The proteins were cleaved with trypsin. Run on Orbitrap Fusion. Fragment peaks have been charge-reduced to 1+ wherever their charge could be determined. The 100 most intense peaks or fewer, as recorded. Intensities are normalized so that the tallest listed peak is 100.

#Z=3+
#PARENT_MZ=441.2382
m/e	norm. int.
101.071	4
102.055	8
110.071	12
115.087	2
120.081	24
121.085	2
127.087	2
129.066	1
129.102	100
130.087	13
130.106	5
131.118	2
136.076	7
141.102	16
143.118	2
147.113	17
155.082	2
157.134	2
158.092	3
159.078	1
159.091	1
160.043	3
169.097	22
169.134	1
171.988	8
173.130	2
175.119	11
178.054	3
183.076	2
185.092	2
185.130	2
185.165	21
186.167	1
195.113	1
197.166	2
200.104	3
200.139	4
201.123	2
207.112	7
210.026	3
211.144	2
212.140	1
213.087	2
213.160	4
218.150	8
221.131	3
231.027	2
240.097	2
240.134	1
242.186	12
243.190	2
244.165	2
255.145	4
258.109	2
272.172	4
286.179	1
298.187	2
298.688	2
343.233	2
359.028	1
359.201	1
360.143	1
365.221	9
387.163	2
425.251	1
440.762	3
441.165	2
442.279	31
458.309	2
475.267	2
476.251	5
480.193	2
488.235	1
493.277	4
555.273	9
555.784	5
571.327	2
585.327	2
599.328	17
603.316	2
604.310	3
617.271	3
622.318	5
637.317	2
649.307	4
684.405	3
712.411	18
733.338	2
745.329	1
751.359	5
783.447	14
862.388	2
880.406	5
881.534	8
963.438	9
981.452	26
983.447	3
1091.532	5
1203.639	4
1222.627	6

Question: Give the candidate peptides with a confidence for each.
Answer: VLKTEEEQFAK
Estimated confidence: confident, 99%
Alternatives: -

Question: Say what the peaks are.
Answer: immonium Q 101.071, immonium E 102.055, immonium F 120.081, immonium F 13C 121.085, y1-18 129.102, y1-17 130.087, y1-18 13C 130.106, y1 147.113, a2 185.165, a2 13C 186.167, y2-18 200.139, y2-17 201.123, b2 213.160, y2 218.150, b5^2 286.179, internal LKT 343.233, internal TEE 360.143, y3 365.221, y4-18 475.267, y4-17 476.251, internal KTEE 488.235, y4 493.277, y9^2 555.273, y5-18 604.310, y5 622.318, y6 751.359, y7-18 862.388, y7 880.406, y8-18 963.438, y8 981.452, y9-18 1091.532, y10 1222.627